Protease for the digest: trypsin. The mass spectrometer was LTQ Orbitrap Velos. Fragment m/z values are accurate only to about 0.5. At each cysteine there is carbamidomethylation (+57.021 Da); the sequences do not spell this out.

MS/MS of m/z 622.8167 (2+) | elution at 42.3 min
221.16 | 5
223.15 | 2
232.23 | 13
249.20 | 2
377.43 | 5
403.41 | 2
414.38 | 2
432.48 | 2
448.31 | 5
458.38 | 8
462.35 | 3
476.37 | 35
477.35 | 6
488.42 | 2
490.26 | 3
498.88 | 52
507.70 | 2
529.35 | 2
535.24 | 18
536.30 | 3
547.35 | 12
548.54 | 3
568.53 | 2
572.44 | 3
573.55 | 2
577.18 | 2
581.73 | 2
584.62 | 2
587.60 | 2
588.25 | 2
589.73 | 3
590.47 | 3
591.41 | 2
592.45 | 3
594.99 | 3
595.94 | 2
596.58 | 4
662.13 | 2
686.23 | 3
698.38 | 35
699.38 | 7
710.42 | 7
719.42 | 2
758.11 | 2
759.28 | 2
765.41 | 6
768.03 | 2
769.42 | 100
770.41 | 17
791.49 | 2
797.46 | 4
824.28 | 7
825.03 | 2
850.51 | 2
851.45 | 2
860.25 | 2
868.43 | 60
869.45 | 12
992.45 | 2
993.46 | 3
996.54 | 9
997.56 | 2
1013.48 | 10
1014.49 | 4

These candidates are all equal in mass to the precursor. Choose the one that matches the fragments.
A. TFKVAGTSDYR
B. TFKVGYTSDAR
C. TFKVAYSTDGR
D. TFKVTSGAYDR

C
b and y ions matched: 10 for A, 10 for B, 17 for C and 10 for D.

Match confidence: confident
Identified fragments:
y2: 232.23
y5: 535.24
y6: 698.38
y7: 769.42
y8: 868.43
y9: 996.54
y9++: 498.88
y10++: 572.44
b2: 249.20
b4: 476.37
b5: 547.35
b6: 710.42
b7: 797.46
b9: 1013.48
y8-H2O: 850.51
b4-H2O: 458.38
b5-H2O: 529.35
a2: 221.16
b4 M+1: 477.35
y5 M+1: 536.30
b5 M+1: 548.54
y6 M+1: 699.38
y7 M+1: 770.41
y8 M+1: 869.45
y9 M+1: 997.56
b9 M+1: 1014.49